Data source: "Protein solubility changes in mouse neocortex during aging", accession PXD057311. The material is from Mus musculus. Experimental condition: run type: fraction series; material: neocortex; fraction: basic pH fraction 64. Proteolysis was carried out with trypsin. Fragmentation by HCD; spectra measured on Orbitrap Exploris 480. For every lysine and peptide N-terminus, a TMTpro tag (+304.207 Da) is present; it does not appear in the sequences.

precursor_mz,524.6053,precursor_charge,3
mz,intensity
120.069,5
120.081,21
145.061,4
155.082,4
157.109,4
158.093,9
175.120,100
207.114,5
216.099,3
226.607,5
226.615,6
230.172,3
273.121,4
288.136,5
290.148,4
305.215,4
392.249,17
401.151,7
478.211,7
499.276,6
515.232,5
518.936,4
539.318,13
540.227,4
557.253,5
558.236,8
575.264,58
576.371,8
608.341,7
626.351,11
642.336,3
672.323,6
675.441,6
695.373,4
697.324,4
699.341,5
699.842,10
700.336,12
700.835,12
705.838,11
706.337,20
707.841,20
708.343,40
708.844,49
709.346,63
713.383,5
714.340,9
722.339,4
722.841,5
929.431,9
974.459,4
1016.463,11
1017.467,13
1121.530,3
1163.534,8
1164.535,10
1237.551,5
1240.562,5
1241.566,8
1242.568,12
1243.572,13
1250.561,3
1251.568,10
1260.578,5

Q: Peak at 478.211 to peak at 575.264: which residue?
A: The step is 97.053; proline (P) has residue mass 97.053 and matches it.

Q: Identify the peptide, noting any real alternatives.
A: SFSSQRPGMDR [almost certain, 99%]

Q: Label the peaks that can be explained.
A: 120.08 imm F, 155.08 int. PG, 157.11 y1-H2O, 158.09 y1-NH3, 175.12 y1, 216.10 int. SQ, 273.12 y2-NH3, 288.14 y5(2+), 290.15 y2, 305.22 whole tag, 392.25 b1, 401.15 int. PGMD, 478.21 y4, 499.28 b6(2+), 539.32 b2, 557.25 y5-H2O, 558.24 y5-NH3, 575.26 y5, 608.34 b3-H2O, 626.35 b3, 695.37 b4-H2O, 713.38 b4, 714.34 y6-NH3, 929.43 y8-NH3, 1016.46 y9-NH3, 1017.47 y9-NH3 isotope, 1163.53 y10-NH3, 1164.54 y10-NH3 isotope

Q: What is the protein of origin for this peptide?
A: Protein PRRC2A (Prrc2a, Q7TSC1), residues 1380 to 1390.

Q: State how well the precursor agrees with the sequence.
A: m/z calculated: 524.6022. Resulting error: +6.0 ppm.

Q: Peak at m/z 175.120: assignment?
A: The ion y1 accounts for m/z 175.120: the last residue (R), charge 1+.

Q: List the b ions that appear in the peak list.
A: b1, b2, b3, b4 and b6.